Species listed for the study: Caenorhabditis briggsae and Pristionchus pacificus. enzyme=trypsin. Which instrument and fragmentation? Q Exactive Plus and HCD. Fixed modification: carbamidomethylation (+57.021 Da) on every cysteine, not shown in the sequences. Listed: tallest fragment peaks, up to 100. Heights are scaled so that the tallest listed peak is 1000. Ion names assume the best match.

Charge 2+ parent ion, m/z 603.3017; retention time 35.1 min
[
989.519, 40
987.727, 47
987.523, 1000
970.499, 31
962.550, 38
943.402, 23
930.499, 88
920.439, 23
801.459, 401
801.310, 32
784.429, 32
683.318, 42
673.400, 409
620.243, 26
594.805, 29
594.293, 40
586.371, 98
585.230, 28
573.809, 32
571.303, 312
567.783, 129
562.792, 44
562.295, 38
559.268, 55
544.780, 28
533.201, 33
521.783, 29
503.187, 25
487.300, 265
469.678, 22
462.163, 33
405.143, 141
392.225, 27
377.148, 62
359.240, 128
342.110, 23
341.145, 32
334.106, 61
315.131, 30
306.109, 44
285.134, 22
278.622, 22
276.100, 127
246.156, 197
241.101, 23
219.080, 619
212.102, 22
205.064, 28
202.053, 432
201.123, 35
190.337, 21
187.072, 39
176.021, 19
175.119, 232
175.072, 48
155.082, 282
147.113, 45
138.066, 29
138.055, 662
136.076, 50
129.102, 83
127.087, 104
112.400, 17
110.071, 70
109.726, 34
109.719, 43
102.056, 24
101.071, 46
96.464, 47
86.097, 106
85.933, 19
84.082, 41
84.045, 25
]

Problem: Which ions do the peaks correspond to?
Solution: 175.119 (y1 +R); 246.156 (y2 +A); 359.240 (y3 +L); 487.300 (y4 +Q); 586.371 (y5 +V); 673.400 (y6 +S); 801.459 (y7 +Q); 930.499 (y8 +E); 987.523 (y9 +G); 567.783 (y10²⁺ +M(ox)); 219.080 (b2 +AM(ox)); 276.100 (b3 +G); 405.143 (b4 +E); 533.201 (b5 +Q); 784.429 (y7-NH3); 392.225 (y7-H2O²⁺); 970.499 (y9-NH3); 559.268 (y10-NH3²⁺); 155.082 (b2-CH4SO); 212.102 (b3-CH4SO); 341.145 (b4-CH4SO); 377.148 (a4); 571.303 (p-CH4SO²⁺); 594.293 (p-H2O²⁺); 187.072 (int. GE); 205.064 (int. M(ox)G); 315.131 (int. GEQ); 334.106 (int. M(ox)GE); 462.163 (int. M(ox)GEQ); 84.045 (immonium E-H2O); 86.097 (immonium L/I); 101.071 (immonium Q); 102.056 (immonium E)

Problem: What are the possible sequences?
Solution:
#1 AM(ox)GEQSVQLAR (prob. 99%)

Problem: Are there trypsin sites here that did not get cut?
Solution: None were missed.

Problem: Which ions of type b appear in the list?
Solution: b2, b3, b4 and b5.

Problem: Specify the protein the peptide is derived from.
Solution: Propionyl-CoA carboxylase alpha chain, mitochondrial (WBGene00113354, A0A2A6BGC9, Pristionchus pacificus), residues 488 to 498.

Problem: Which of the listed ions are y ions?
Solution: y1, y2, y3, y4, y5, y6, y7, y8, y9 and y10.